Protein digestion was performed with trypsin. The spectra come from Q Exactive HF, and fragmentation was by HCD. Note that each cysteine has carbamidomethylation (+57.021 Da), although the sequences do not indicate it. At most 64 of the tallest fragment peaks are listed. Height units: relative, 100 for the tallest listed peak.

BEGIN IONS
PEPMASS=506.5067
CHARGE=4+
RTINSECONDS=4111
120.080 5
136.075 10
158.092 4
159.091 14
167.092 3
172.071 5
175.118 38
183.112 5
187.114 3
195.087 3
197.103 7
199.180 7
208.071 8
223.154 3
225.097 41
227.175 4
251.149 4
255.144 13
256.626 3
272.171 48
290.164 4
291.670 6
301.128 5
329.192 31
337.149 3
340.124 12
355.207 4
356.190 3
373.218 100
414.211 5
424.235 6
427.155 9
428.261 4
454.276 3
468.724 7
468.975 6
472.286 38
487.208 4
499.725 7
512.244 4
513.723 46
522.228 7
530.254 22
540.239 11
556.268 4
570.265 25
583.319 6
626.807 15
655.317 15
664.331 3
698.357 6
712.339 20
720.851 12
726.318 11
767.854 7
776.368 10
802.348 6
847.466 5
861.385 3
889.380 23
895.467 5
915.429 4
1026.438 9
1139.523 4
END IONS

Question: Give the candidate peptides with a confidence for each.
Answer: SHDSLWYHILGNQVTPR - very high

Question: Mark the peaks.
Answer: 373.218 = y3+, 272.171 = y2+, 513.723 = b8++, 225.097 = b2+, 175.118 = y1+, 472.286 = y4+, 570.265 = b9++, 889.380 = b7+, 712.339 = b12++, 655.317 = b11++, 626.807 = b10++, 159.091 = W immonium, 255.144 = y2-NH3+, 340.124 = b3+, 540.239 = b5+, 726.318 = b6+, 136.075 = Y immonium, 776.368 = b13++, 427.155 = b4+, 1026.438 = b8+, 522.228 = b5-H2O+, 199.180 = int(IL-CO), 197.103 = a2+, 767.854 = b13-NH3++, 291.670 = y5-H2O++, 583.319 = y5-NH3+, 172.071 = int(GN), 301.128 = int(YH), 414.211 = int(YHI), 158.092 = y1-NH3+, 251.149 = int(HI), 1139.523 = b9+, 512.244 = a5+, 227.175 = int(IL), 355.207 = y3-H2O+, 487.208 = int(WYH), 223.154 = int(HI-CO), 454.276 = y4-H2O+, 861.385 = a7+, 356.190 = y3-NH3+, 187.114 = y3++

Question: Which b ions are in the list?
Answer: b2, b3, b4, b5, b6, b7, b8, b9, b10, b11, b12 and b13.